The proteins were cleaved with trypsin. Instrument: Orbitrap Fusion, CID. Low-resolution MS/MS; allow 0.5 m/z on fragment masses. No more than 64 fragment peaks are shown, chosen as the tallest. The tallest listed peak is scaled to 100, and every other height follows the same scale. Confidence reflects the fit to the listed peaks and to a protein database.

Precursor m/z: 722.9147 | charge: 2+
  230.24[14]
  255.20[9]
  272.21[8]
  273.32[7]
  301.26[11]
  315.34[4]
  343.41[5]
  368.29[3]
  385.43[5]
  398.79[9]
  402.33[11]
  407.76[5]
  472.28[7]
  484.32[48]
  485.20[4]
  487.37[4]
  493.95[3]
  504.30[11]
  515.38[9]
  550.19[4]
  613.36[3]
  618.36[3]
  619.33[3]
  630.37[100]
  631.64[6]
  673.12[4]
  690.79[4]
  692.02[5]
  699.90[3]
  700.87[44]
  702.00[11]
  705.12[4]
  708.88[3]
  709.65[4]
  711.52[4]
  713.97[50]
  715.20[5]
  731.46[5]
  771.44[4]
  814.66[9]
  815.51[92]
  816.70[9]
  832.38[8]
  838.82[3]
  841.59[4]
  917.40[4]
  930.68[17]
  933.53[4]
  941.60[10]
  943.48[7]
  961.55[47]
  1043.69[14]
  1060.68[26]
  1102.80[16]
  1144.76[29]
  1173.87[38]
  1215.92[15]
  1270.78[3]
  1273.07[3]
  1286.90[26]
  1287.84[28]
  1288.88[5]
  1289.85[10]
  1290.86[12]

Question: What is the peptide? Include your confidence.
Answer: (tmt)-ATLDTTEVLPR (almost certain, 99%)

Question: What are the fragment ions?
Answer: 255.20 (y2-NH3) | 272.21 (y2) | 301.26 (b1) | 368.29 (y3-NH3) | 385.43 (y3) | 402.33 (b2) | 484.32 (y4) | 485.20 (y4 isotope) | 487.37 (a3) | 515.38 (b3) | 630.37 (b4) | 713.97 (precursor-H2O 2+) | 731.46 (b5) | 814.66 (b6-H2O) | 815.51 (y7) | 816.70 (y7 isotope) | 832.38 (b6) | 930.68 (y8) | 933.53 (a7) | 943.48 (b7-H2O) | 961.55 (b7) | 1043.69 (y9) | 1060.68 (b8) | 1144.76 (y10) | 1173.87 (b9) | 1270.78 (b10)

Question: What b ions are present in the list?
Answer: b1, b2, b3, b4, b5, b6, b7, b8, b9 and b10.

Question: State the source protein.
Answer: MmpL efflux pump (PAPYR_11017, A0ABQ8U8Y6), residues 720 to 730 (shared; other genes: 1).

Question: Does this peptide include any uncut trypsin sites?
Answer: The peptide contains none.